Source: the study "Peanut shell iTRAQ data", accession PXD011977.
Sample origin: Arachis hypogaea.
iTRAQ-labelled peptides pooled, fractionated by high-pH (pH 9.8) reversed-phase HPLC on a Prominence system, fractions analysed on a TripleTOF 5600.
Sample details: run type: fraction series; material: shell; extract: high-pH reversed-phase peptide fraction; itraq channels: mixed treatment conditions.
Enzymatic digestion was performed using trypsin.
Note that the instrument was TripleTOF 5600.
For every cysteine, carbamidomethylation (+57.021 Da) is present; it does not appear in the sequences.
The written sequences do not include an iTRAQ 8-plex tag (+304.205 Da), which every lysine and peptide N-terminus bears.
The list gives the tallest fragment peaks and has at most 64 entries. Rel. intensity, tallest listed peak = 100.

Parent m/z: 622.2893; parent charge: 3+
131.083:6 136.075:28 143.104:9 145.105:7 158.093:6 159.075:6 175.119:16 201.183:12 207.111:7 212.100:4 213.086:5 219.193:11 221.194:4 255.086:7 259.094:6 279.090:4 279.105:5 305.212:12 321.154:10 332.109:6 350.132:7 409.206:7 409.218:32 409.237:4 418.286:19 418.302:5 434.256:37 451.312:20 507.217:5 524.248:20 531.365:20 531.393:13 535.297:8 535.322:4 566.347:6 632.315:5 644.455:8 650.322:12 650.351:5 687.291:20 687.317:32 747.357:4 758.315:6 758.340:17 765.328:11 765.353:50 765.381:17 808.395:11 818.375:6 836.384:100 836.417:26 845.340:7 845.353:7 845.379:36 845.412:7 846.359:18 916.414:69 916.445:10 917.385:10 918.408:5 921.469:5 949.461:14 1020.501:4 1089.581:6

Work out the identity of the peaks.
m/z 136.075: imm Y
m/z 158.093: y1-NH3+
m/z 159.075: int. AS
m/z 175.119: y1+
m/z 305.212: intact tag
m/z 321.154: y2-NH3+
m/z 332.109: int. TN[+0.9840]D
m/z 350.132: int. AYD
m/z 409.218: y3+
m/z 434.256: b1+
m/z 507.217: y4-NH3+
m/z 524.248: y4+
m/z 535.297: b2+
m/z 632.315: b3-H2O+
m/z 650.322: b3+
m/z 687.317: y5+
m/z 747.357: b4-H2O+
m/z 758.340: y6+
m/z 765.353: b4+
m/z 808.395: a5+
m/z 818.375: b5-H2O+
m/z 836.384: b5+
m/z 845.379: y7+
m/z 916.414: y8+
m/z 949.461: b6+
m/z 1020.501: b7+

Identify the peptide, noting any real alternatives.
ETN[+0.9840]DAIASAYDAYR (0.99)

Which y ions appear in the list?
y1, y3, y4, y5, y6, y7 and y8.

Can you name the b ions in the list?
b1, b2, b3, b4, b5, b6 and b7.

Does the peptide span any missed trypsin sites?
None present.